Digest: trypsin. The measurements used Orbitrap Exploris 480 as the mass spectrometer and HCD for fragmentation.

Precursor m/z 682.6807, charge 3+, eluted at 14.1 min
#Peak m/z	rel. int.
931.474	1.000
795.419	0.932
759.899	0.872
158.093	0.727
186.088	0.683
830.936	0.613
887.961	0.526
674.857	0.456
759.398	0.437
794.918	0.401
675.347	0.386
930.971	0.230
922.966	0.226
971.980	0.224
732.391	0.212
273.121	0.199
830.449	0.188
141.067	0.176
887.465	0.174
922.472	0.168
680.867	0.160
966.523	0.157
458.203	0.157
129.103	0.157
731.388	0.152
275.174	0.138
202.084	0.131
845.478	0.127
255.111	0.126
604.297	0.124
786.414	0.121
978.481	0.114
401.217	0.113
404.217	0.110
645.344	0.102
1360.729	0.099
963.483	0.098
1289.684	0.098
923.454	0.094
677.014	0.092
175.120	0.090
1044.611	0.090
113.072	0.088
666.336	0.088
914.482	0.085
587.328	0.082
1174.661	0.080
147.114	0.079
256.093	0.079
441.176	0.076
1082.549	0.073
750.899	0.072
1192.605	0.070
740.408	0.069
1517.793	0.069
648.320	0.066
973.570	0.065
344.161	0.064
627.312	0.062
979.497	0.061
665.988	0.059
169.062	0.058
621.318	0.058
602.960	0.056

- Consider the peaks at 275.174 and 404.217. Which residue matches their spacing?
  Observed difference: 129.043. Matching residue: glutamate (E). Residue mass: 129.043.

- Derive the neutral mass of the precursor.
  Take the m/z, subtract 1.00728, multiply what remains by 3, and you get 2045.020 Da.

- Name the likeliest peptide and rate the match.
  NASNAAGTADEAKIKAEEGAK
Estimated confidence: firm, 99%
Runners-up: n/a

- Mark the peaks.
  - y1-H2O+, 129.10
- y1+, 147.11
- a2+, 158.09
- b2-NH3+, 169.06
- b2+, 186.09
- b3-H2O+, 255.11
- b3-NH3+, 256.09
- b3+, 273.12
- y3+, 275.17
- ASNA internal, 344.16
- y4+, 404.22
- b5-NH3+, 441.18
- b5+, 458.20
- y11++, 587.33
- y6+, 604.30
- y7+, 732.39
- y15++, 759.40
- y16-NH3++, 786.41
- y16++, 794.92
- y8+, 845.48
- y18++, 887.47
- y19-NH3++, 922.47
- y19-NH3++ iso1, 922.97
- y19++, 930.97
- y9+, 973.57
- y10+, 1044.61
- y15+, 1517.79

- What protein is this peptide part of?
  Chemotaxis protein (C3Y92_15715, A0A4P6HT41, Solidesulfovibrio carbinolicus), residues 542 to 562.